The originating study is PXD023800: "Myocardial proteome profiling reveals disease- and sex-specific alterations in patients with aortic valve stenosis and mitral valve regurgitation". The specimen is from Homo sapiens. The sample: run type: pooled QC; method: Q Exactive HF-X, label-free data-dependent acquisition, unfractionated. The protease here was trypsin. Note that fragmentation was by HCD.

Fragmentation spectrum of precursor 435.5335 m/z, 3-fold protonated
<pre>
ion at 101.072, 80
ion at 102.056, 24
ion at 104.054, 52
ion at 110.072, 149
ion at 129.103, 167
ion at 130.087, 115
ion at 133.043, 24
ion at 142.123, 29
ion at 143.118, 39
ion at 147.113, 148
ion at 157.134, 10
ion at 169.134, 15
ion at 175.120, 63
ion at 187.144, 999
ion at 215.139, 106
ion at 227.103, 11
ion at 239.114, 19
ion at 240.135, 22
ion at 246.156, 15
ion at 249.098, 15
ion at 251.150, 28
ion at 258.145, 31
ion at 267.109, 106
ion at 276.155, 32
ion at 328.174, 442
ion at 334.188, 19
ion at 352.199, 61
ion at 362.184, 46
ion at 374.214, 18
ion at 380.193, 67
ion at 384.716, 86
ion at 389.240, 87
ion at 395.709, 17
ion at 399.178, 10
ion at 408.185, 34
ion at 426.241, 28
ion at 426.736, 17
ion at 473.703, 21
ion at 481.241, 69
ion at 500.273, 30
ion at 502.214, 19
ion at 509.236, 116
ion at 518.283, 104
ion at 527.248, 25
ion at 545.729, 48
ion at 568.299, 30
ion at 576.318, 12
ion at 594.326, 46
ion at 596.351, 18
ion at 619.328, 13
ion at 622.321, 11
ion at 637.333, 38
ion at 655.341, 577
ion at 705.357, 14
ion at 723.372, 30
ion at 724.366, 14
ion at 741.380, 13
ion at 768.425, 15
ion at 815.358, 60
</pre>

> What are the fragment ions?
175.120 (y1 +R), 246.156 (y2 +A), 374.214 (y3 +Q), 568.299 (y5 +GH), 815.358 (y7 +C(cam)S), 408.185 (y7++), 473.703 (y8++ +M), 502.214 (y9++ +G), 545.729 (y10++ +S), 215.139 (b2 +TL), 399.178 (y7-H2O++), 187.144 (a2), 240.135 (internal LSG-H2O), 258.145 (internal LSG), 101.072 (immonium Q), 104.054 (immonium M), 110.072 (immonium H), 133.043 (immonium C(cam))

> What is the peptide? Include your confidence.
TLSGMC(cam)SGHQAR (99%)
Likely interfering peptide: TIHELEK, 2+, precursor 435.24. Ions: 147.113 (y1), 276.155 (y2), 352.199 (b3), 389.240 (y3), 481.241 (b4), 518.283 (y4), 594.326 (b5), 655.341 (y5), 723.372 (b6), 768.425 (y6)